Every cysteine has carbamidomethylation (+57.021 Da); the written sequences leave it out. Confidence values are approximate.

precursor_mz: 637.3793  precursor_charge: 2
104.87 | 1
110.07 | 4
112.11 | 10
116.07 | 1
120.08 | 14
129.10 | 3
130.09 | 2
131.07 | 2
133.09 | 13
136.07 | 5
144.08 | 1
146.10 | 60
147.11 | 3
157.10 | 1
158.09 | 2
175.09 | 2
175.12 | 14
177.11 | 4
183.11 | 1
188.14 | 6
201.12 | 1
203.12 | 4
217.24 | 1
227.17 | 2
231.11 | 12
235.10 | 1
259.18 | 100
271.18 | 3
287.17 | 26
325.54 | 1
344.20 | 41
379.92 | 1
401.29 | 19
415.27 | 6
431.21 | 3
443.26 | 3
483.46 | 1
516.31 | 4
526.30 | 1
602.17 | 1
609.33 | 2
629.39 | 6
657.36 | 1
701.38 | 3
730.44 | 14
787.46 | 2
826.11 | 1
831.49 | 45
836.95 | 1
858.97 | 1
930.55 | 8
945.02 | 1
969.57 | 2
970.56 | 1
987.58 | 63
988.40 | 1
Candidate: (+26)-LFGVTTLDILR
Match confidence: 80%
Other contenders: something unlisted (20%)
Explained peaks: 112.11 a1, 120.08 F immonium, 129.10 int. GV-CO, 157.10 int. GV, 158.09 y1-NH3, 175.12 y1, 183.11 int. VT-H2O, 201.12 int. VT, 227.17 int. IL, 259.18 a2, 271.18 y2-NH3, 287.17 b2, 344.20 b3, 401.29 y3, 415.27 a4, 431.21 int. TTLD, 443.26 b4, 516.31 y4, 526.30 b5-H2O, 629.39 y5, 730.44 y6, 831.49 y7, 969.57 y9-H2O, 987.58 y9

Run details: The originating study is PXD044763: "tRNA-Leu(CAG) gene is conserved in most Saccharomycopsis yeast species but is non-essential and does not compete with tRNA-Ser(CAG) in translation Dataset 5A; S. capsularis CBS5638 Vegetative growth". The sample was sourced from Saccharomycopsis capsularis. The study asks whether the tRNA-Leu(CAG) gene retained in Saccharomycopsis yeasts takes part in translation of CUG codons, which are normally read as serine. This dataset holds proteomics of S. capsularis strain CBS5638 grown vegetatively, with peptide fractions and a whole cell lysate analysed to check whether CUG sites are translated as Ser or Leu. Experimental condition: strain: CBS5638; material: cells; time: 3 days (vegetative growth); medium: YPD agar. Protease for the digest: trypsin. MS used: Q Exactive. Processing: isotope clusters collapsed and converted to charge 1; other peaks left as measured.